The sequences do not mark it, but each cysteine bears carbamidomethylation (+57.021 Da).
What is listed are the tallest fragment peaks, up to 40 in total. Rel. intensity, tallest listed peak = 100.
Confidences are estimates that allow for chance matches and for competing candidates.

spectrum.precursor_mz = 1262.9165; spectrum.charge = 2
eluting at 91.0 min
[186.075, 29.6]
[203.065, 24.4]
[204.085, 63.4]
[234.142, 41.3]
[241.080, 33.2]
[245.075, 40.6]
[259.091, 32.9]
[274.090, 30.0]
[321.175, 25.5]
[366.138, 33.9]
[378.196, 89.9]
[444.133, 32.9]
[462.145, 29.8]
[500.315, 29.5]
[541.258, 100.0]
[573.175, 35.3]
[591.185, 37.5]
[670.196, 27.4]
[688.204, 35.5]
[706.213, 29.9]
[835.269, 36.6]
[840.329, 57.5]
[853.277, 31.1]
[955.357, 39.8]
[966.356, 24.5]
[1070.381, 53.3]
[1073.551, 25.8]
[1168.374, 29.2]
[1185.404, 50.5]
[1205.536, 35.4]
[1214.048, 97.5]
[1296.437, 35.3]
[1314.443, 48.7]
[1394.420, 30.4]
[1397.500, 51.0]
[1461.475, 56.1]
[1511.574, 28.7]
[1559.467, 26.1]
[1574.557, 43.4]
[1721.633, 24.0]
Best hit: DSGSDEDFLM[Oxidation]EDDDDS[Phospho]DYGSSK
How sure: 0.99
Lower-ranked matches: none
Modifications: oxidation on M10 and phosphorylation on S16; Calculated monoisotopic mass: 2523.8269 Da; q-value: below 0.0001; Measured neutral mass: 2523.818 Da; Residues the ladder does not order: D1-S2, G3-D5, M10-D17, S21-K22
Labelled peaks: y5 (541.258); y4 (378.196); y8-98 (840.329); y13-98 (1461.475); y10-98 (1070.381); y11-98 (1185.404); y12-98 (1314.443); y14-98 (1574.557); y2 (234.142); int. DE (245.075); y9-98 (955.357); b6 (591.185); b8-18 (835.269); b7-18 (688.204); b6-18 (573.175); b5-18 (444.133); b8 (853.277); y12-18 (1394.420); b7 (706.213); b5 (462.145); y13 (1559.467); y3 (321.175); b9 (966.356); b2 (203.065); y15-98 (1721.633)

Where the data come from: The study's record names Macaca mulatta and Rattus norvegicus. The study develops an antibody-free, single-shot LC-MS/MS method to profile phosphorylation across the whole heat-stable tau protein, first in young versus aged rat frontal cortex and then in rhesus macaque prefrontal cortex. Macaques of different ages, young (<18 years) and aged (>18 years), including an aged animal with known low tau phosphorylation, were analysed. Each sample was run as total lysate and after TiO2 phosphopeptide enrichment, using either DTT or TCEP reduction. The sample: material: dorsolateral prefrontal cortex; time: 25.3 years of age; age group: aged; extract: heat-stable fraction, TiO2 phosphopeptide enrichment. Digestion was done with trypsin. The instrument in this experiment was Q Exactive.